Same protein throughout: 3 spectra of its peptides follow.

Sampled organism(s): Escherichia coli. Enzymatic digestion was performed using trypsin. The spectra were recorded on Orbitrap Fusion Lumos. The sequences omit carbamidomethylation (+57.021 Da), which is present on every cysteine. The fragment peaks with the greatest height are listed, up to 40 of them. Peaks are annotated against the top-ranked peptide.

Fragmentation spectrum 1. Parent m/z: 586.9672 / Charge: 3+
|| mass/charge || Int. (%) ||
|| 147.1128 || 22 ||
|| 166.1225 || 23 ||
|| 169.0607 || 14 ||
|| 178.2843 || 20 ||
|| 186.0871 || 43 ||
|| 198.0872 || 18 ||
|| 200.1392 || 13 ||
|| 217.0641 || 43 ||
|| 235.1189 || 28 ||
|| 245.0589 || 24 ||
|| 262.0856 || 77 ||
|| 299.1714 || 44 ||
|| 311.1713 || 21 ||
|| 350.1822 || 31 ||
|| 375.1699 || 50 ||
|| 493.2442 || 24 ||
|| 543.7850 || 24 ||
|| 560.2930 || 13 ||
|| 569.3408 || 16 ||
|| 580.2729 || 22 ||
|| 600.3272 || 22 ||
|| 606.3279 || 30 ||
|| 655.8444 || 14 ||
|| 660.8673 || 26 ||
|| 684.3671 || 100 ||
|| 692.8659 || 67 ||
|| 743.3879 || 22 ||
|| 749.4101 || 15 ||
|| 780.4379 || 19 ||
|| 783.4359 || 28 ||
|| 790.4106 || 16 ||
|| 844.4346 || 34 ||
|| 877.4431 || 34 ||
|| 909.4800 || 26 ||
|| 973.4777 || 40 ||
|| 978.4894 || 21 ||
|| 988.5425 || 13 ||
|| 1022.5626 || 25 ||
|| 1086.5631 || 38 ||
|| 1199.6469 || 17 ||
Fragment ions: 147.11 y1 +K | 493.24 y5 | 606.33 y6 +L | 743.39 y7 +H | 844.43 y8 +T | 973.48 y9 +E | 1086.56 y10 +L | 543.79 y10 2+ | 1199.65 y11 +I | 600.33 y11 2+ | 692.87 y13 2+ +GQ | 749.41 y14 2+ +I | 262.09 b2 +M[Oxidation]N | 375.17 b3 +I | 200.14 y2-H2O | 780.44 y8-CH4SO | 909.48 y9-CH4SO | 1022.56 y10-CH4SO | 655.84 y12-NH3 2+ | 660.87 y13-CH4SO 2+ | 198.09 b2-CH4SO | 245.06 b2-NH3 | 311.17 b3-CH4SO | 186.09 internal GQ | 299.17 internal IGQ
Potential peptides: {"M[Oxidation]NIGQILETHLGM[Oxidation]AAK": 0.99}

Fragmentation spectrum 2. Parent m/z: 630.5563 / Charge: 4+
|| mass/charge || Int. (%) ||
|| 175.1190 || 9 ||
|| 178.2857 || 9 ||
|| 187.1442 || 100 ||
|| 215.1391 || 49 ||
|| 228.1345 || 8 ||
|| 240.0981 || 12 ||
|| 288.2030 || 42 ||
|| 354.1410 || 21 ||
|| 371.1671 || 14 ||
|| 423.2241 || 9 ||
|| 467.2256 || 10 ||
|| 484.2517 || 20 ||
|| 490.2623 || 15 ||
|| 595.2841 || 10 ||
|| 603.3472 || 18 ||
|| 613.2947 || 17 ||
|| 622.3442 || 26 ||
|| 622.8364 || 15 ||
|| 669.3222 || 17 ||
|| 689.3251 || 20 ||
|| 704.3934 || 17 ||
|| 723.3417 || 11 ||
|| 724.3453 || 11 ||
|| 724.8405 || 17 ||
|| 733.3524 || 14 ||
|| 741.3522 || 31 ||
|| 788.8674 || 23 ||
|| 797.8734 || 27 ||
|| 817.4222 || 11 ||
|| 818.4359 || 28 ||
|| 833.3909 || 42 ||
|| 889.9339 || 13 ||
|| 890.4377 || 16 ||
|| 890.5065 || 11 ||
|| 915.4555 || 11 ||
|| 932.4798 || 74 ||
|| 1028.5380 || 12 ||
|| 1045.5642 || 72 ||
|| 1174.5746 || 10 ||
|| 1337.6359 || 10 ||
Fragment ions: 423.22 y3 +FEK | 689.33 y5 +HE | 817.42 y6 +K | 1174.57 y9 +DEL | 1337.64 y10 +Y | 669.32 y10 2+ | 733.35 y11 2+ +Q | 797.87 y12 2+ +E | 833.39 y13 2+ +A | 889.93 y14 2+ +L | 371.17 b3 +QNQ | 484.25 b4 +L | 613.29 b5 +E | 741.35 b6 +Q | 724.35 y11-H2O 2+ | 724.84 y11-NH3 2+ | 788.87 y12-H2O 2+ | 354.14 b3-NH3 | 467.23 b4-NH3 | 595.28 b5-H2O | 723.34 b6-H2O | 890.44 y14 2+ 13C
Potential peptides: {"QNQLEQLAEQYDELKHEFEK": 0.99}

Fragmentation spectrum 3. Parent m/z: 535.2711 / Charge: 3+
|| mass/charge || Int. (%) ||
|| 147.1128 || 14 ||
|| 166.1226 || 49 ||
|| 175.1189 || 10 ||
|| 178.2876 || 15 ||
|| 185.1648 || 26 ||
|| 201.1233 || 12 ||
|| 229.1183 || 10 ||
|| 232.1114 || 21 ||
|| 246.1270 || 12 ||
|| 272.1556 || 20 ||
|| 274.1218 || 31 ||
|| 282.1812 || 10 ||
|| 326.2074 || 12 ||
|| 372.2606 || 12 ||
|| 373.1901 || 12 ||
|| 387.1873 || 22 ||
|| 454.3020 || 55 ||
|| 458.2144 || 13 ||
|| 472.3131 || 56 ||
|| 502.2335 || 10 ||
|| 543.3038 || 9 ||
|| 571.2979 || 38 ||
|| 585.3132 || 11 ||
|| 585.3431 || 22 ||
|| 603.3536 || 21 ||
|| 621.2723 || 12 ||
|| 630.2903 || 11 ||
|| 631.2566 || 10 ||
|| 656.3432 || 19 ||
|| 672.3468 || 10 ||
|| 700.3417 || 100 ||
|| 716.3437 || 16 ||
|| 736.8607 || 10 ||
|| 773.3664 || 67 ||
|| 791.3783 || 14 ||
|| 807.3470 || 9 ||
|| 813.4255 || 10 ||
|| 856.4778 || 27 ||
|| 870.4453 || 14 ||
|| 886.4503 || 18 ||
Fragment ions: 147.11 y1 +K | 621.27 y5 | 791.38 y7 +GL | 458.21 b3 +DRW | 571.30 b4 +L | 700.34 b5 +E | 813.43 b6 +L | 870.45 b7 +G | 387.19 y3-H2O | 716.34 y6-H2O | 773.37 y7-H2O | 886.45 y8-H2O | 543.30 a4 | 672.35 a5 | 585.31 internal RWLE
Potential peptides: {"DRWLELGLTDEEK": 0.99}

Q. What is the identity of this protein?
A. DNA-directed RNA polymerase subunit beta (rpoB, P0A8V4).

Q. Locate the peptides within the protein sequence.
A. DRWLELGLTDEEK (995-1007), QNQLEQLAEQYDELKHEFEK (1008-1027), MNIGQILETHLGMAAK (1107-1122).

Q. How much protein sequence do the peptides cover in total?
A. Residue count: 49 covered of 1342 total (4%).